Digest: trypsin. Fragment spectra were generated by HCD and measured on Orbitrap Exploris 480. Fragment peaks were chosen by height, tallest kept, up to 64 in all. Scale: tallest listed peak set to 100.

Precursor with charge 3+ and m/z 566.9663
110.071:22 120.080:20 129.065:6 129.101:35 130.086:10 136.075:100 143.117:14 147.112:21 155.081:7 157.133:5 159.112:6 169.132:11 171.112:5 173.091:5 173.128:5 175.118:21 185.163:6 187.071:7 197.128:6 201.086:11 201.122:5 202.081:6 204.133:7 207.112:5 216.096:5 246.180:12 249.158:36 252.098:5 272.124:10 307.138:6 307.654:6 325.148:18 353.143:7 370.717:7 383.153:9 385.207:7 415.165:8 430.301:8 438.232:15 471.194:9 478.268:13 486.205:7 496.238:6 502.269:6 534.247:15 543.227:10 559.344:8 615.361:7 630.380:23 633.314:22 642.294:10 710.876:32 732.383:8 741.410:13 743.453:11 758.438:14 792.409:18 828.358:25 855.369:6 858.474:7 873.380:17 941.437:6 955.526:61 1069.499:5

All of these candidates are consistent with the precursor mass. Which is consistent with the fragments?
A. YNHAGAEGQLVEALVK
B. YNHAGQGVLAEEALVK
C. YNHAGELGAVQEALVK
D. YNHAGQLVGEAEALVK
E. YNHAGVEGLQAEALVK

Result: E, YNHAGVEGLQAEALVK. The number of matched b and y ions is 8 for A, 8 for B, 8 for C, 10 for D and 13 for E.

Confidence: 0.99
Fragment matches: 147.11 y(1); 246.18 y(2); 430.30 y(4); 559.34 y(5); 630.38 y(6); 758.44 y(7); 415.17 b(3); 486.21 b(4); 543.23 b(5); 642.29 b(6); 828.36 b(8); 941.44 b(9); 1069.50 b(10); 129.10 y(1)-H2O; 130.09 y(1)-NH3; 741.41 y(7)-NH3; 370.72 y(7)-H2O^2; 272.12 internal AEA; 385.21 internal AEAL; 110.07 imm(H); 136.08 imm(Y)